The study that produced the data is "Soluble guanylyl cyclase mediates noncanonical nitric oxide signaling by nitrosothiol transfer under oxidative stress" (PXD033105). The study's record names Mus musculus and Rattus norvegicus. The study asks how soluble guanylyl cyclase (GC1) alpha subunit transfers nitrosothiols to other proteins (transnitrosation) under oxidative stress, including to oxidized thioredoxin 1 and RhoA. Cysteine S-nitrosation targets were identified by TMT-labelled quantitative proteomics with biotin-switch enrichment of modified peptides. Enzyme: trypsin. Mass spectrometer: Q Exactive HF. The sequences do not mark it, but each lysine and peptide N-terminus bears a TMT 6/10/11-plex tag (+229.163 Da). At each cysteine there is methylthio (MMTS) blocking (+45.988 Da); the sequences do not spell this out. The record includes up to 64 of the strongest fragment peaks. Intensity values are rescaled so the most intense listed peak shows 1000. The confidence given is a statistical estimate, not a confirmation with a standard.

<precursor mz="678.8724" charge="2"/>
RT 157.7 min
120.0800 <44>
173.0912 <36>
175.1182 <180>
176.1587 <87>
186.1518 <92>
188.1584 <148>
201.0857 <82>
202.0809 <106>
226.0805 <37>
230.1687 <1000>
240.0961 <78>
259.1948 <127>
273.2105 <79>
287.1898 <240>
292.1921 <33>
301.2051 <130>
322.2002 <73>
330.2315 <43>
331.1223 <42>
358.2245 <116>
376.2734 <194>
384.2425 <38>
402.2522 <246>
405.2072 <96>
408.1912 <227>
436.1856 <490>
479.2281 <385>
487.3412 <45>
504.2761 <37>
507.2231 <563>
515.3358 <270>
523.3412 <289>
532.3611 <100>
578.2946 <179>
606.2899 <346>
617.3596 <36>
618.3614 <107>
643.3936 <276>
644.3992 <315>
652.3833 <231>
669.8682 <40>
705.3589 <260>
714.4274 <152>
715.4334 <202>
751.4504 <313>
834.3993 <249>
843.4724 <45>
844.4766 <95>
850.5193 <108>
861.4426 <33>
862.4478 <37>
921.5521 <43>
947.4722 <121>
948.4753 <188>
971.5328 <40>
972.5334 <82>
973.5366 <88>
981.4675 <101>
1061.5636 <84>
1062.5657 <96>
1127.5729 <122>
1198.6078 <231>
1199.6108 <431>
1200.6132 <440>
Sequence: GCAVVEFK
Probability correct: 0.99
Also possible: none
Modifications: only the fixed ones; Error: -3.3 ppm; Cleavages seen: 7 of 7; Measured neutral mass: 1355.730 Da; Order not shown by the fragments: none
Ions assigned: immonium F 120.0800 | intact tag 230.1687 | a1 259.1948 | b1 287.1898 | y1 376.2734 | a2 408.1912 | b2 436.1856 | a3 479.2281 | b3 507.2231 | y2 523.3412 | a4 578.2946 | b4 606.2899 | y3 652.3833 | precursor-H2O++ 669.8682 | b5 705.3589 | y4 751.4504 | b6 834.3993 | y5 850.5193 | y6 921.5521 | b7 981.4675
Likely interfering peptide: ATLQAEQLSNELVTER (3+, m/z 677.70): y1 175.1182 | b2 402.2522 | y3 405.2072 | y4 504.2761 | b3 515.3358 | y5 617.3596 | b4 643.3936 | b5 714.4274 | b6 843.4724 | y8 947.4722 | b7 971.5328